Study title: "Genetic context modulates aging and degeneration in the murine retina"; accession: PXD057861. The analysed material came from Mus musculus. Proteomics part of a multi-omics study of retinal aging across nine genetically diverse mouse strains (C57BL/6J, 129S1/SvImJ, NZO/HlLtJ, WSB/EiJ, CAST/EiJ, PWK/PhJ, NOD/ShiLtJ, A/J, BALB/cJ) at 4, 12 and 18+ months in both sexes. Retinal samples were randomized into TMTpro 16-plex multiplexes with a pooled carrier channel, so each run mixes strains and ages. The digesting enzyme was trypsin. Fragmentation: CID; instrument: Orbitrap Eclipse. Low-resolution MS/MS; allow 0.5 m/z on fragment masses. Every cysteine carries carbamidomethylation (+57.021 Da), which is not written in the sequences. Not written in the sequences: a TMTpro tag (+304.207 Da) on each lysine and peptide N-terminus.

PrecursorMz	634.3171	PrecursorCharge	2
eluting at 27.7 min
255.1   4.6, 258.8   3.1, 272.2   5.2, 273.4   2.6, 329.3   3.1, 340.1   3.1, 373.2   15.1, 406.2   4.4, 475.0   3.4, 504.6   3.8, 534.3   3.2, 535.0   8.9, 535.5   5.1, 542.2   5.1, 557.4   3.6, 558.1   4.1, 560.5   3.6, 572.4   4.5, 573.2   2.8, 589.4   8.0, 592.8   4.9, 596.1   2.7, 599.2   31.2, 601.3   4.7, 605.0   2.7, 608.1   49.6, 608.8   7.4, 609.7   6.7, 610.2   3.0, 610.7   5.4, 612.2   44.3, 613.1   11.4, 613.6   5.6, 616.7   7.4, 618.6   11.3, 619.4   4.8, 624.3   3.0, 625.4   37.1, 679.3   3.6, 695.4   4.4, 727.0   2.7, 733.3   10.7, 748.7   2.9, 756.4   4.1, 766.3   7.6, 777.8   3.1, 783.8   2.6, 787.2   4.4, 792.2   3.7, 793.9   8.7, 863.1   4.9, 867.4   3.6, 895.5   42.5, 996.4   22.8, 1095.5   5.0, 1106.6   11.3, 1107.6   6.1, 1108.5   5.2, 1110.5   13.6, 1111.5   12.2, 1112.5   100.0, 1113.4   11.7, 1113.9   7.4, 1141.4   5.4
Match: TECAETPR (confident, 99%)
Modifications: only the fixed ones
Molecular formula: C45[13C]7H87N13[15N]2O19S
Calculated monoisotopic mass: 1266.6199 Da
Matched intensity: 23%
Bond coverage: 5 of 7
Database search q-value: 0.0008
Source protein: Serine/threonine-protein phosphatase 5 (Ppp5c, Q60676)
Precursor neutral mass: 1266.620 Da
Order taken from the database: A4-E5, P7-R8
Fragment annotation:
- 255.1: y2-NH3
- 272.2: y2
- 373.2: y3
- 406.2: b1
- 625.4: precursor-H2O(2+)
- 695.4: b3
- 733.3: y6
- 867.4: a5
- 895.5: b5
- 996.4: b6